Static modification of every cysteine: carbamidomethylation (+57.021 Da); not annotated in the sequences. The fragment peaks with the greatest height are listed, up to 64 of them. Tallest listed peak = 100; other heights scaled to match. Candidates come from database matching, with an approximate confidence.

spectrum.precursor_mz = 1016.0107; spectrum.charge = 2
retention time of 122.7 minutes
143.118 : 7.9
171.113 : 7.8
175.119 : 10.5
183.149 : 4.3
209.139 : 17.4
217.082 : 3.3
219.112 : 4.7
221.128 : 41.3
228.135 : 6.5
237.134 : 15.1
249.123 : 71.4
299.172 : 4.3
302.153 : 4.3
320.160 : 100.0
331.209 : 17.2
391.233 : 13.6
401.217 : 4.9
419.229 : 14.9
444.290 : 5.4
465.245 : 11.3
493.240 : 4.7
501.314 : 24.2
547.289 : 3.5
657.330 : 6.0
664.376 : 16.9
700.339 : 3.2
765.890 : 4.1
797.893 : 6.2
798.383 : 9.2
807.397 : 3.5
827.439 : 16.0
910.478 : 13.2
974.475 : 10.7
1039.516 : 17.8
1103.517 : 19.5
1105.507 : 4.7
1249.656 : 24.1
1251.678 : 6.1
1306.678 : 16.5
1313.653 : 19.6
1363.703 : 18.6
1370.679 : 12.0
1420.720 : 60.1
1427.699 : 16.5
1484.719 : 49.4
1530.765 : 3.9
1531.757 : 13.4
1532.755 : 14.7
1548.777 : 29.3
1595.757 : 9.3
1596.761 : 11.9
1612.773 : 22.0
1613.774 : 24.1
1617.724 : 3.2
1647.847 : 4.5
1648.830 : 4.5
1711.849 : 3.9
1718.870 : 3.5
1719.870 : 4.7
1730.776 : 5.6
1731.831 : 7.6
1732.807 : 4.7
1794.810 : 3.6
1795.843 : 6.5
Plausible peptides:
1. TFAVQGGGPIEM[+15.9949]YYGLGVR (confidence 90%)
Calculated monoisotopic mass: 2029.9931 Da | Mass error: +6.7 ppm | Share of listed intensity explained: 84% | Backbone bonds with an ion: 15 of 18 | Organism: Bdellovibrio bacteriovorus | Measured neutral mass: 2030.007 Da | Order not shown by the fragments: T1-F2, P9-I10, G17-V18
Fragment ions:
| m/z | ion |
|---|---|
| 143.118 | internal AV-CO |
| 171.113 | internal AV |
| 175.119 | y1 |
| 219.112 | internal FA |
| 221.128 | a2 |
| 228.135 | internal VQ |
| 249.123 | b2 |
| 299.172 | internal AVQ |
| 302.153 | b3-H2O |
| 320.160 | b3 |
| 331.209 | y3 |
| 391.233 | a4 |
| 401.217 | b4-H2O |
| 419.229 | b4 |
| 444.290 | y4 |
| 501.314 | y5 |
| 547.289 | b5 |
| 657.330 | y11(2+) |
| 664.376 | y6 |
| 700.339 | b8-H2O |
| 797.893 | y15-H2O(2+) |
| 798.383 | b9-NH3 |
| 827.439 | y7 |
| 910.478 | b10-H2O |
| 974.475 | y8 |
| 1039.516 | b11-H2O |
| 1103.517 | y9 |
| 1249.656 | y11-CH4SO |
| 1306.678 | y12-CH4SO |
| 1313.653 | y11 |
| 1363.703 | y13-CH4SO |
| 1370.679 | y12 |
| 1420.720 | y14-CH4SO |
| 1427.699 | y13 |
| 1484.719 | y14 |
| 1548.777 | y15-CH4SO |
| 1595.757 | y15-NH3 |
| 1596.761 | y15-NH3 13C |
| 1612.773 | y15 |
| 1613.774 | y15 13C |
| 1647.847 | y16-CH4SO |
| 1711.849 | y16 |

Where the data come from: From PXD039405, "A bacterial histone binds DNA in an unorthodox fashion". Experimental condition: organism: Bdellovibrio bacteriovorus; material: cells; extract: whole cell extract; method: Q Exactive, HCD, 120 min gradient. The digest was prepared with trypsin. Peptide fragmentation: HCD.